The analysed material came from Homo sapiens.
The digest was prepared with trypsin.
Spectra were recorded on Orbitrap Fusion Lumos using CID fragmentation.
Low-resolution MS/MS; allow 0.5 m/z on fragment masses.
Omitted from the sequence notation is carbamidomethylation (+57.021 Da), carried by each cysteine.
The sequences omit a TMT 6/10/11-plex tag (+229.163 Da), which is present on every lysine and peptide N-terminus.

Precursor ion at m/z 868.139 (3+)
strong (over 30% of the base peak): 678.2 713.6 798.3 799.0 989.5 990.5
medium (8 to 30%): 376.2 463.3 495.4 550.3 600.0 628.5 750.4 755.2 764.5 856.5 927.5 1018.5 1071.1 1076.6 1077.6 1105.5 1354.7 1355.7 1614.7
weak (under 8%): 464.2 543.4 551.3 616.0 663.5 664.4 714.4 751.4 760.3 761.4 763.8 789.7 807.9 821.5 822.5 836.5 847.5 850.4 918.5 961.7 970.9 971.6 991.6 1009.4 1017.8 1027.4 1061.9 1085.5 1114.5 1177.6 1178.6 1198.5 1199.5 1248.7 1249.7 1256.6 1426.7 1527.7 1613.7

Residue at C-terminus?
Lysine (K)

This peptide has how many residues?
The peptide is 23 residues long.

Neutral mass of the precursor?
2601.395 Da, calculated as (m/z − 1.00728) × 3.

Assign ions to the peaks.
376.2 -> y1 +K; 463.3 -> y2 +S; 550.3 -> y3 +S; 663.5 -> y4 +L; 750.4 -> y5 +S; 821.5 -> y6 +A; 989.5 -> y8 +PA; 495.4 -> y8^2+; 1076.6 -> y9 +S; 1177.6 -> y10 +T; 1248.7 -> y11 +A; 760.3 -> b6; 1085.5 -> b9 +PEV; 1198.5 -> b10 +L; 600.0 -> b10^2+; 628.5 -> b11^2+ +G; 1354.7 -> b12 +V; 678.2 -> b12^2+; 713.6 -> b13^2+ +A; 763.8 -> b14^2+ +T; 1613.7 -> b15 +S; 971.6 -> y8-H2O; 798.3 -> b15-H2O^2+; 1105.5 -> b22-H2O^2+ or b22-NH3^2+; 464.2 -> y2 M+1; 551.3 -> y3 M+1; 664.4 -> y4 M+1; 751.4 -> y5 M+1; 761.4 -> b6 M+1; 990.5 -> y8 M+1; 1077.6 -> y9 M+1; 1178.6 -> y10 M+1; 1199.5 -> b10 M+1

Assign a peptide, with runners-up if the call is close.
AEGDGTPEVLGVATSPAASLSSK, probability 0.99

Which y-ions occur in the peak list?
y1, y2, y3, y4, y5, y6, y8, y9, y10 and y11.

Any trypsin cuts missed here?
No missed sites.